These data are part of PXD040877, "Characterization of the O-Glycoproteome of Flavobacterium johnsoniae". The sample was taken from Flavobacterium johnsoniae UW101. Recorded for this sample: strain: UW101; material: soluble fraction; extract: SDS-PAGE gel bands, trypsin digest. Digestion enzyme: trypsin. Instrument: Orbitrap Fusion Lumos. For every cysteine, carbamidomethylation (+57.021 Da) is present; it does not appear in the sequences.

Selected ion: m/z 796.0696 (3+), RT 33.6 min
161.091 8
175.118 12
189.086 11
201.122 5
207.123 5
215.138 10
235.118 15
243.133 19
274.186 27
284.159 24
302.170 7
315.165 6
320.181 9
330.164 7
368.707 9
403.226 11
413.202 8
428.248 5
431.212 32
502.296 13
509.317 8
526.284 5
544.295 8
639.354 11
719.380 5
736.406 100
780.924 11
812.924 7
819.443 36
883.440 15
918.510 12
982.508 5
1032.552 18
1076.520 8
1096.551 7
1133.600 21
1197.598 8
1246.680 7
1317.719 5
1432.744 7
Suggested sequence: TSLEIW[Dioxidation]KDALTNVM[Oxidation]PHVEVR [high, 90%]
Modifications: dioxidation on W6 and oxidation on M14; Molecular formula: C104H168N28O34S; Calculated monoisotopic mass: 2385.1998 Da; Error: -5.4 ppm; Bonds covered: 16 of 19; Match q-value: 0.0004; From protein: Small ribosomal subunit protein uS7 (rpsG, A5FMY4); Residues: 59-78; Protein's organism: Flavobacterium johnsoniae; Neutral mass: 2385.187 Da
Peak assignments:
161.091 8 a2
175.118 12 y1
189.086 11 b2
201.122 5 int SL
207.123 5 int PH-CO
215.138 10 int LT
235.118 15 int PH
243.133 19 int LE
274.186 27 y2
284.159 24 b3-H2O
302.170 7 b3
315.165 6 int KDA
320.181 9 y5++
330.164 7 int SLE
368.707 9 y6++
403.226 11 y3
413.202 8 b4-H2O
428.248 5 int KDAL
431.212 32 b4
502.296 13 y4
509.317 8 none
526.284 5 b5-H2O
544.295 8 b5
639.354 11 y5
719.380 5 y6-NH3
736.406 100 y6
780.924 11 y14-CH4SO++
812.924 7 y14++
819.443 36 y7-CH4SO
883.440 15 y7
918.510 12 y8-CH4SO
982.508 5 y8
1032.552 18 y9-CH4SO
1076.520 8 b9
1096.551 7 y9
1133.600 21 y10-CH4SO
1197.598 8 y10
1246.680 7 y11-CH4SO
1317.719 5 y12-CH4SO
1432.744 7 y13-CH4SO